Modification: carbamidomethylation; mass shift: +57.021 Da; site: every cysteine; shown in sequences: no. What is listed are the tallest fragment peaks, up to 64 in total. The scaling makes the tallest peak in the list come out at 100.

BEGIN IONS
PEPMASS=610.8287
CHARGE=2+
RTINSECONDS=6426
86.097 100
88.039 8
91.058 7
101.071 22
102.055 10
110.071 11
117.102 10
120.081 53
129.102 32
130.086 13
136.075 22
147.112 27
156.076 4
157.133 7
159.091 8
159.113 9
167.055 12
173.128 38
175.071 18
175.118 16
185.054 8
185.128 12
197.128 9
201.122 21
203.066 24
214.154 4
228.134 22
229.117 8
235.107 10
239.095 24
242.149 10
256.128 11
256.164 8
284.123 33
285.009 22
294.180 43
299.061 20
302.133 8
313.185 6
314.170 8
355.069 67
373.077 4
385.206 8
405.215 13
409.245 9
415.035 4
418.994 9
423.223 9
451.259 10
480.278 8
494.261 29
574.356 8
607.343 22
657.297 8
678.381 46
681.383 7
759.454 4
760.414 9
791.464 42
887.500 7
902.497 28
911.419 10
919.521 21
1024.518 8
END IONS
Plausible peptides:
#1 DSVQLALAEFK: confident, 99%
Modifications: none
Mass error: -1.6 ppm
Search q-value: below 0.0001
Source protein: Phosphoinositide phospholipase C (MEDL_67255, A0A8S3VD46)
Protein's organism: Mytilus edulis
Assignments:
147.11	y1
294.18	y2
423.22	y3
494.26	y4
607.34	y5
678.38	y6
791.46	y7
919.52	y8
203.07	b2
302.13	b3
129.10	y1-H2O
130.09	y1-NH3
405.22	y3-H2O
902.50	y8-NH3
451.26	y8-H2O++
185.05	b2-H2O
284.12	b3-H2O
88.04	a1
175.07	a2
157.13	LA-CO internal
185.13	LA internal
214.15	QL-CO internal
228.13	VQ internal
242.15	QL internal
256.16	ALA internal
313.19	QLA internal
314.17	LAE internal
385.21	ALAE internal
86.10	imm(L/I)
101.07	imm(Q)
102.06	imm(E)
120.08	imm(F)

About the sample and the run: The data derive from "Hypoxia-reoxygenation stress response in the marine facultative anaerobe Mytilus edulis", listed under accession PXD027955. This sample is of Mytilus edulis origin. The digest was prepared with trypsin. Data were collected on Q Exactive.